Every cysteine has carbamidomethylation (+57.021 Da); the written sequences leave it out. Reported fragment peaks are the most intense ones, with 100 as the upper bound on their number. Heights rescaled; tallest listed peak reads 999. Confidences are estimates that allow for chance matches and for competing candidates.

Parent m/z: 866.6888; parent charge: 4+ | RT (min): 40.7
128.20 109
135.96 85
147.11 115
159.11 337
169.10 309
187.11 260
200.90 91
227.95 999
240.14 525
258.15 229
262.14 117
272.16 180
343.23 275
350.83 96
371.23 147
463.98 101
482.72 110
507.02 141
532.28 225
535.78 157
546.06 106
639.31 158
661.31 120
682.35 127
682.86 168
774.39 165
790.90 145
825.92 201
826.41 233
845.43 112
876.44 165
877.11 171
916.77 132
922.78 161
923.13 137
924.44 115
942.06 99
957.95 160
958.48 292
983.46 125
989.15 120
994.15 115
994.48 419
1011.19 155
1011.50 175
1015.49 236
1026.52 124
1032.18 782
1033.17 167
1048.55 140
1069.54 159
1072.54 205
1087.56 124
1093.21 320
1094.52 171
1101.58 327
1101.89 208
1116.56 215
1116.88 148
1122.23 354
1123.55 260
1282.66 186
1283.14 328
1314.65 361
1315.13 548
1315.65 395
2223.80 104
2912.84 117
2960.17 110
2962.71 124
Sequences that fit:
- VSALLNTHPM(+15.99)LQLDYTATDRHPQALEAAQDK, 0.99
Mods: oxidation on M10
Share of listed intensity explained: 39%
Bond coverage: 18 of 30
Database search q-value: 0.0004
Measured neutral mass: 3462.726 Da
Assignments:
- 147.11: y1
- 159.11: a2
- 169.10: b2-H2O
- 187.11: b2
- 240.14: b3-H2O
- 258.15: b3
- 262.14: y2
- 272.16: int(SAL)
- 343.23: a4
- 371.23: b4
- 532.28: y5
- 535.78: y10^2+
- 661.31: y6
- 682.35: y12^2+
- 682.86: y12^2+ iso1
- 774.39: y7
- 825.92: y15^2+
- 826.41: y15^2+ iso1
- 845.43: y8
- 876.44: y16^2+
- 957.95: y17^2+
- 994.15: y26^3+
- 1015.49: y18^2+
- 1069.54: y28^3+
- 1093.21: y29^3+
- 1122.23: y30^3+
- 1314.65: y23^2+

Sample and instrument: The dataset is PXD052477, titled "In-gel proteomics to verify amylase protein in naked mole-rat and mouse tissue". The study's record names Mus musculus and Heterocephalus glaber. Proteolysis was carried out with trypsin. Measured on Orbitrap Exploris 480 (HCD).